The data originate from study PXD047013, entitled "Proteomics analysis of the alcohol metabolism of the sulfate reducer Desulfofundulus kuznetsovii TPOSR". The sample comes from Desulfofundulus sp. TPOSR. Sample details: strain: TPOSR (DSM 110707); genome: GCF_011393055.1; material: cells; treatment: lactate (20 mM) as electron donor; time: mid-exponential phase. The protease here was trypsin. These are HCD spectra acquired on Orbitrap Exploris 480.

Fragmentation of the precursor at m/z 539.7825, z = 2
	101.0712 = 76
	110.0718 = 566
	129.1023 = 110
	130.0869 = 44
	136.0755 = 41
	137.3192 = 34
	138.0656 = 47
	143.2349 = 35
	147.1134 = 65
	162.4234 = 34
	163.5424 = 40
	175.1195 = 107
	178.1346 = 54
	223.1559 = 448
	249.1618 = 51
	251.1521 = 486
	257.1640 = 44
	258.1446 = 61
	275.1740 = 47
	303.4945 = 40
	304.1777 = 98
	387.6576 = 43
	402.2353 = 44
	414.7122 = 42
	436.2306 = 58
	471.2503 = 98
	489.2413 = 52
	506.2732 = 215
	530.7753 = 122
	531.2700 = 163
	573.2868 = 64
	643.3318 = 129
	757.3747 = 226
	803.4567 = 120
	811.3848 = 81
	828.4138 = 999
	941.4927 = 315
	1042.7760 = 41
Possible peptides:
1. HLANHPYAR, 0.99
Modifications: none; Elemental formula: C48H71N17O12; Theoretical neutral mass: 1077.5468 Da; Precursor mass error: +3.4 ppm; Intensity explained: 81%; Bond coverage: 6 of 8; Measured neutral mass: 1077.550 Da
Peaks accounted for: {"828.41": "y7", "110.07": "Imm-H", "251.15": "b2", "223.16": "a2", "941.49": "y8", "757.37": "y6", "506.27": "y4", "531.27": "parent-NH3++", "643.33": "y5", "530.78": "parent-H2O++", "175.12": "y1", "471.25": "y8++", "304.18": "b3-H2O", "811.38": "y7-NH3", "573.29": "b5", "436.23": "b4", "489.24": "y4-NH3", "414.71": "y7++", "136.08": "Imm-Y"}